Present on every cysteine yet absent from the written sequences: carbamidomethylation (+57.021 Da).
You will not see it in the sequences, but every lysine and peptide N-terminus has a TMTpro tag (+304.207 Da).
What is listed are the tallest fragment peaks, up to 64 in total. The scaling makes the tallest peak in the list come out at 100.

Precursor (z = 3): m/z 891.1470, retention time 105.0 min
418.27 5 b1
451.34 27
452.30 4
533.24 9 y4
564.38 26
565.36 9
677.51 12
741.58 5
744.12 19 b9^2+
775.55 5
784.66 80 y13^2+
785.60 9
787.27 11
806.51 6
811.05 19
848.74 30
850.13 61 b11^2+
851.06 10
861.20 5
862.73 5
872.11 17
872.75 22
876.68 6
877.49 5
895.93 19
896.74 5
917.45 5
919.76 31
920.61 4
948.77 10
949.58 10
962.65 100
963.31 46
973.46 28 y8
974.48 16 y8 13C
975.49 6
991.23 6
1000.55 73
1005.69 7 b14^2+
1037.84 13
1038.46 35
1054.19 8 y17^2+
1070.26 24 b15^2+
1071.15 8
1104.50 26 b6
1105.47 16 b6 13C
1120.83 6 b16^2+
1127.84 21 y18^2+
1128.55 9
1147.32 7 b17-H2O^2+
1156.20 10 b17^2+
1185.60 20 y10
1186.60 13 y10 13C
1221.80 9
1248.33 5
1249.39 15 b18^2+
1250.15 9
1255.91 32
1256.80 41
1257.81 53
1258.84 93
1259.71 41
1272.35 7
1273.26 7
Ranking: {"LFTCYDLLRPDVVLETAWR": 0.99}
PTMs: only the fixed ones
Error: +1.0 ppm
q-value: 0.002
Species: Homo sapiens
Order taken from the database: T3-D6, L7-R9, P10-D11, V12-L14

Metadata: The sample originates from Homo sapiens. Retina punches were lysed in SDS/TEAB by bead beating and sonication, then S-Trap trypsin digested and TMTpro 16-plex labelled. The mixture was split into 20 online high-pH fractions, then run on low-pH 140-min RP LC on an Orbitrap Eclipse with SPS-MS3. Protease: trypsin. Setup: Orbitrap Eclipse, CID. Fragment masses are of low resolution, good to about 0.5 m/z.